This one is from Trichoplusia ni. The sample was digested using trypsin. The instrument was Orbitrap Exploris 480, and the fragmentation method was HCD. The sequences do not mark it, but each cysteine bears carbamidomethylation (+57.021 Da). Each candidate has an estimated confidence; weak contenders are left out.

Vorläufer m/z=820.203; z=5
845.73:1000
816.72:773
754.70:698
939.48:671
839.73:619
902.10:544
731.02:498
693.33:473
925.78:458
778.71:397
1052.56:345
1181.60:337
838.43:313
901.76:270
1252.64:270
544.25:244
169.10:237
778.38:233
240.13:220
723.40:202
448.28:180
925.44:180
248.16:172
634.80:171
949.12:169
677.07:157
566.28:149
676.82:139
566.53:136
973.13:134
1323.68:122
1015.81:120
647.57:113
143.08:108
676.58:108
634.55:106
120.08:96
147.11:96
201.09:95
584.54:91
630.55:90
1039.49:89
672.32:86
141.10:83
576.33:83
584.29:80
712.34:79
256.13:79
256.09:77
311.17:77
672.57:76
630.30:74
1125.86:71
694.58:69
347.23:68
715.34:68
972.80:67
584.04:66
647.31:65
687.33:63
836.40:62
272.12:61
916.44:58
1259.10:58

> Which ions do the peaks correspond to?
y_1 = 147.11; y_2 = 248.16; y_3 = 347.23; y_4 = 448.28; y_5 = 576.33; y_6 = 723.40; y_7 = 838.43; y_8 = 939.48; y_9 = 1052.56; y_10 = 1181.60; y_11 = 1252.64; y_12 = 1323.68; b_2 = 201.09; b_9++ = 544.25; b_12++ = 715.34; b_18++ = 1039.49; b_18+++ = 693.33; b_19+++ = 731.02; b_20+++ = 754.70; b_21+++ = 778.38; b_22+++ = 816.72; b_23+++ = 845.73; b_25+++ = 901.76; b_26+++ = 925.44; b_27+++ = 949.12; b_28+++ = 972.80; b_29+++ = 1015.81; b_23-H2O++ = 1259.10; int(PA-CO) = 141.10; int(AA) = 143.08; int(PA) = 169.10; int(PAA) = 240.13; int(SPA) = 256.13; int(AAE) = 272.12; int(PAAA) = 311.17; imm(F) = 120.08; b_21+++ M+1 = 778.71; b_25+++ M+1 = 902.10; b_26+++ M+1 = 925.78; b_28+++ M+1 = 973.13

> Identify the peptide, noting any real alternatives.
AERRSWGEDARDALAYTELAADSPAAAAELTDFQTVTK (0.99)